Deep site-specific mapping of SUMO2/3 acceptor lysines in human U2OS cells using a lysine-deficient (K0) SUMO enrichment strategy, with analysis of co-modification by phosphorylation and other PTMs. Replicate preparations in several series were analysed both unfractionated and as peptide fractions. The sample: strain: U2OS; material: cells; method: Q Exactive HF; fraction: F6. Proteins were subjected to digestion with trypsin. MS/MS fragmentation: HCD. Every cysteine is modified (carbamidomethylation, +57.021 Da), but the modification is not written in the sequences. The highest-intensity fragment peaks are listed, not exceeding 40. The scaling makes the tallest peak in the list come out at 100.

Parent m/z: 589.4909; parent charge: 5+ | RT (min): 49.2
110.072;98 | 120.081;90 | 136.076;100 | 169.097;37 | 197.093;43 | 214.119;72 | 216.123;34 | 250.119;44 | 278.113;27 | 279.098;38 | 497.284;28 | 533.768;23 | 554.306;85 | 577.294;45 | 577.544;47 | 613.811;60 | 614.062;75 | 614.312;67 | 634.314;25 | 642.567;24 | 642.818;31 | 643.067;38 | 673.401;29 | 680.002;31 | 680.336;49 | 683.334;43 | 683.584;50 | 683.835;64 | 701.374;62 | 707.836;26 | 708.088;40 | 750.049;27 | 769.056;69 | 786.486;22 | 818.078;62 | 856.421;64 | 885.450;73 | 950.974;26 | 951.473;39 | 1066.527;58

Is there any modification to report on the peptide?
No, there is none to report.

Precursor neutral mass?
Using (m/z − 1.00728) × 5, the mass is 2942.418 Da.

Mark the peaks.
497.284: y4; 554.306: y5 +G; 701.374: y6 +F; 1066.527: y9 +PMH; 533.768: y9^2+; 885.450: y15^2+; 950.974: y16^2+ +M; 634.314: y16^3+; 680.002: y17^3+ +H; 750.049: y19^3+ +PI; 769.056: y20^3+ +G; 818.078: y21^3+ +F; 856.421: y22^3+ +D; 214.119: b2 +VN; 197.093: b2-NH3; 683.835: b12-H2O^2+; 250.119: NY-CO internal; 278.113: NY internal; 279.098: YD internal; 110.072: Imm-H; 120.081: Imm-F; 136.076: Imm-Y; 680.336: y17^3+ isotope; 951.473: y16^2+ isotope

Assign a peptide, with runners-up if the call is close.
1. VNYDFGPIHMPLEHNLPMHFGPQPR	high, 99%

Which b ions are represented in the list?
b2.

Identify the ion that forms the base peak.
Peak m/z 136.076 -> Imm-Y: the immonium ion of tyrosine.